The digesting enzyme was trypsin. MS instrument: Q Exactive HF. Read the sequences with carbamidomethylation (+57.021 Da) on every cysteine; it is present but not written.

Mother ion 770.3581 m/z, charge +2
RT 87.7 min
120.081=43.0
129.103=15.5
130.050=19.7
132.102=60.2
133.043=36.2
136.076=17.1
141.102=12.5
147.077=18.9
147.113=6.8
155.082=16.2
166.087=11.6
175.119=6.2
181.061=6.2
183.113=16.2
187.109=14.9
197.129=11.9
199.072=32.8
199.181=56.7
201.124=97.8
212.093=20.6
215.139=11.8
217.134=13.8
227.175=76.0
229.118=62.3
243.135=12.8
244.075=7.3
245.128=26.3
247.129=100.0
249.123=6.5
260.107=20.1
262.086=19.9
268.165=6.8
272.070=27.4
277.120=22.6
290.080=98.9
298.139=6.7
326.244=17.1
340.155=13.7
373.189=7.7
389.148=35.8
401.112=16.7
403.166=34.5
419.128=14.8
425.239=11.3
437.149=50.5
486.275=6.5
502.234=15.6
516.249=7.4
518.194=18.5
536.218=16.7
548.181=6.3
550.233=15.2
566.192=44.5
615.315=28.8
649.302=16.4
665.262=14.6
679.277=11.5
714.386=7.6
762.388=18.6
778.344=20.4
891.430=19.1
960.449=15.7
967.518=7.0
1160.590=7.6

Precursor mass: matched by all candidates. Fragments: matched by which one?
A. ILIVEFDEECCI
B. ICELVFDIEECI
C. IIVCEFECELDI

C
Matching b and y ions: 2 for A, 6 for B and 8 for C.

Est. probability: 0.99
Marked peaks:
120.081 → Imm-F
132.102 → y1+
133.043 → Imm-C(cam)
199.181 → a2+
227.175 → b2+
229.118 → y2-H2O+
247.129 → y2+
326.244 → b3+
373.189 → int(IVC)
389.148 → int(VCE)
403.166 → int(CEL)
437.149 → int(CEF)
486.275 → b4+
502.234 → int(IVCE)
518.194 → int(CELD)
536.218 → int(VCEF)
566.192 → int(CEFE)
615.315 → b5+
762.388 → b6+
891.430 → b7+